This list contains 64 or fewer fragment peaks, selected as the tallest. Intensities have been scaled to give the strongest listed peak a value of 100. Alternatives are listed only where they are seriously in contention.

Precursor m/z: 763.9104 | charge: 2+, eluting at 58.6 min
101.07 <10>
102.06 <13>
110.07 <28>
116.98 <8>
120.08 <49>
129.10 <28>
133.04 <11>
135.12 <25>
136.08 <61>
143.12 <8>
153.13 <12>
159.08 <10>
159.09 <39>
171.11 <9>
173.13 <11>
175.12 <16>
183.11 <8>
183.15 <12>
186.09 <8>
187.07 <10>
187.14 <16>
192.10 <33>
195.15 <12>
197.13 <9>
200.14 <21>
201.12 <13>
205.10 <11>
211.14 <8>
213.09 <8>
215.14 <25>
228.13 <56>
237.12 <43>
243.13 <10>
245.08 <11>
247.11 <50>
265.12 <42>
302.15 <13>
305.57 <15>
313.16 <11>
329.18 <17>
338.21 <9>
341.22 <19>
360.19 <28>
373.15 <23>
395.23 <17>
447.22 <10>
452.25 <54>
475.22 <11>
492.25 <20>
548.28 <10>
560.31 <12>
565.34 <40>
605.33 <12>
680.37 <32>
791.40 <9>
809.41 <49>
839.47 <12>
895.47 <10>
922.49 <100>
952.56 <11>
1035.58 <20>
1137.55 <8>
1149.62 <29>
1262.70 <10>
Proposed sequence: YTLNILEDIGGGQK[Label:13C(6)] (0.99)
Mods: a heavy SILAC label on K14 | Theoretical neutral mass: 1525.8084 Da | Precursor neutral mass: 1525.806 Da | Stretches of unproven order: Y1-T2, G12-Q13
Ions assigned:
101.07 <10> imm(Q)
102.06 <13> imm(E)
110.07 <28> n/a
116.98 <8> n/a
120.08 <49> n/a
129.10 <28> n/a
133.04 <11> n/a
135.12 <25> y1-H2O+
136.08 <61> imm(Y)
143.12 <8> IG-CO internal
153.13 <12> y1+
159.08 <10> n/a
159.09 <39> n/a
171.11 <9> IG internal
173.13 <11> n/a
175.12 <16> n/a
183.11 <8> n/a
183.15 <12> n/a
186.09 <8> GQ internal
187.07 <10> n/a
187.14 <16> TL-CO internal
192.10 <33> n/a
195.15 <12> n/a
197.13 <9> TL-H2O internal
200.14 <21> LN-CO internal
201.12 <13> n/a
205.10 <11> n/a
211.14 <8> n/a
213.09 <8> n/a
215.14 <25> TL internal
228.13 <56> LN internal
237.12 <43> a2+
243.13 <10> LE internal
245.08 <11> ED internal
247.11 <50> b2-H2O+
265.12 <42> b2+
302.15 <13> n/a
305.57 <15> n/a
313.16 <11> n/a
329.18 <17> TLN internal
338.21 <9> y3+
341.22 <19> LNI internal
360.19 <28> b3-H2O+
373.15 <23> n/a
395.23 <17> y4+
447.22 <10> n/a
452.25 <54> y5+
475.22 <11> b4-NH3+
492.25 <20> b4+
548.28 <10> n/a
560.31 <12> n/a
565.34 <40> y6+
605.33 <12> b5+
680.37 <32> y7+
791.40 <9> y8-H2O+
809.41 <49> y8+
839.47 <12> n/a
895.47 <10> n/a
922.49 <100> y9+
952.56 <11> n/a
1035.58 <20> y10+
1137.55 <8> n/a
1149.62 <29> y11+
1262.70 <10> y12+

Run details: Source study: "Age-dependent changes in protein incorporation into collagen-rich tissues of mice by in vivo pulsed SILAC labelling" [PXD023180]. This one is from Mus musculus. Conditions of this sample: treatment: pulsed SILAC heavy lysine diet. Enzyme used for proteolysis: trypsin. Tandem mass spectra were obtained by HCD.